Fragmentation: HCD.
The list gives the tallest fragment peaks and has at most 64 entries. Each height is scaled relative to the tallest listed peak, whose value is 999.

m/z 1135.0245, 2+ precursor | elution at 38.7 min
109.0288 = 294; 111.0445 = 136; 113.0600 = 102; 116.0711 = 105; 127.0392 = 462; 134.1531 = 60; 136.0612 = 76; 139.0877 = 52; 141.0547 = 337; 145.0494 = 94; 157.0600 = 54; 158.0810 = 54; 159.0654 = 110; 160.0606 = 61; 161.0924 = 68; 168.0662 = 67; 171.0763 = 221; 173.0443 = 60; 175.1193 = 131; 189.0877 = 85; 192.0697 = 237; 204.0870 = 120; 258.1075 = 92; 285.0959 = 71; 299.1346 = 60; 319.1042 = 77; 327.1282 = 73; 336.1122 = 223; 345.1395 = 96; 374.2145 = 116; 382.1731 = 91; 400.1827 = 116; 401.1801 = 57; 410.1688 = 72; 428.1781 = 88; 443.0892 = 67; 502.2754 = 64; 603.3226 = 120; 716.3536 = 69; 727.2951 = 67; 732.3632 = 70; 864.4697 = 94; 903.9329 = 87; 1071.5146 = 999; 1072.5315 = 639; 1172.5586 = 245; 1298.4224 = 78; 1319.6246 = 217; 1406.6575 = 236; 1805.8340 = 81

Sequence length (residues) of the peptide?
Peptide length = 21 residues.

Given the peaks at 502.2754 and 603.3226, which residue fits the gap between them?
The observed gap, 101.0472, agrees with the residue mass of threonine (T), 101.0477.

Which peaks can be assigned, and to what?
- y1 +R, 175.1193
- y3 +AQ, 374.2145
- y4 +Q, 502.2754
- y5 +T, 603.3226
- y6 +E, 732.3632
- y9 +PNQ, 1071.5146
- y10 +T, 1172.5586
- y11 +F, 1319.6246
- y12 +S, 1406.6575
- y16, 1805.8340
- b2 +TS, 189.0877
- b2-18, 171.0763
- b3-18, 258.1075
- b4-18, 345.1395
- a2, 161.0924
- int(PSN), 299.1346
- int(TPSN), 400.1827

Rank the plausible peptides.
TSSSTPSNTSFTPNQETQAQR
Posterior probability: 99%
Runners-up: none close

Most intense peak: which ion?
Assignment for m/z 1071.5146: y9, i.e. the last 9 residues (PNQETQAQR), charge 1+.

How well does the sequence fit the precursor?
The mass error is +4.0 ppm, as the calculated m/z is 1135.0200.